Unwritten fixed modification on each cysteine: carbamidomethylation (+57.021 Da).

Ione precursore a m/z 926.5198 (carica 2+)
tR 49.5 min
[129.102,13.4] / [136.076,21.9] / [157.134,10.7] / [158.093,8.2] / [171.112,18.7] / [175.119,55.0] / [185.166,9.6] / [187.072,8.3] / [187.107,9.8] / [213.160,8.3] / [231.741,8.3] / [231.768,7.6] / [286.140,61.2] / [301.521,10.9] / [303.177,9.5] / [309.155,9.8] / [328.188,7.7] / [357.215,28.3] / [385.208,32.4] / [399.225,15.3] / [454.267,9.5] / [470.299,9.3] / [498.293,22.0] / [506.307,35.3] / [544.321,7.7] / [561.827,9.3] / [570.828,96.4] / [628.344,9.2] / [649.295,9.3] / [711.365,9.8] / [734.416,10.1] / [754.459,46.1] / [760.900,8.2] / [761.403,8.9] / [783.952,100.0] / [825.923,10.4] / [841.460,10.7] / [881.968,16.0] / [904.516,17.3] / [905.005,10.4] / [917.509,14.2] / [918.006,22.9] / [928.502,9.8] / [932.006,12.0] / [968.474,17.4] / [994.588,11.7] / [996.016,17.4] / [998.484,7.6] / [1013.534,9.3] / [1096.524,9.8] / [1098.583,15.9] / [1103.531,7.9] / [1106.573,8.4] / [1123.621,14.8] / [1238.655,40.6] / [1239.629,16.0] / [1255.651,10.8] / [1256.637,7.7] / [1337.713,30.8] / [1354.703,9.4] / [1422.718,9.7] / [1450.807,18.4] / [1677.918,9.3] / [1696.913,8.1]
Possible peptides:
1. VADVLVDETRPLLQGAR (confident, 99%)
Modified residues: none
Error: +2.0 ppm
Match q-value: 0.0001
Neutral mass: 1851.025 Da
Identified fragments:
y1: 175.119
y3: 303.177
y5: 544.321
y7: 754.459
y9^2: 506.307
y10^2: 570.828
y11^2: 628.344
y13^2: 734.416
y14^2: 783.952
y15^2: 841.460
b2: 171.112
b3: 286.140
b4: 385.208
b5: 498.293
b10: 1098.583
b16: 1677.918
y1-NH3: 158.093
y9-NH3: 994.588
y10-NH3: 1123.621
y10-H2O^2: 561.827
y11-NH3: 1238.655
y12-NH3: 1337.713
y13-NH3: 1450.807
a4: 357.215
a5: 470.299
precursor-H2O^2: 917.509
precursor-NH3^2: 918.006
internal VL-CO: 185.166
internal AD: 187.072
internal VL: 213.160
internal DVL: 328.188
internal ADVL: 399.225

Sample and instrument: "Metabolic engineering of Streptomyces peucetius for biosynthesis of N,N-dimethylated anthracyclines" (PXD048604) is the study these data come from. Origin (species): Streptomyces peucetius subsp. caesius. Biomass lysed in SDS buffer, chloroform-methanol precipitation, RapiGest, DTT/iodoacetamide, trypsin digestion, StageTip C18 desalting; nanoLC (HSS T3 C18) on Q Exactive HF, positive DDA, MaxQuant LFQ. Digested with trypsin. Acquisition details: instrument Q Exactive HF, fragmentation HCD.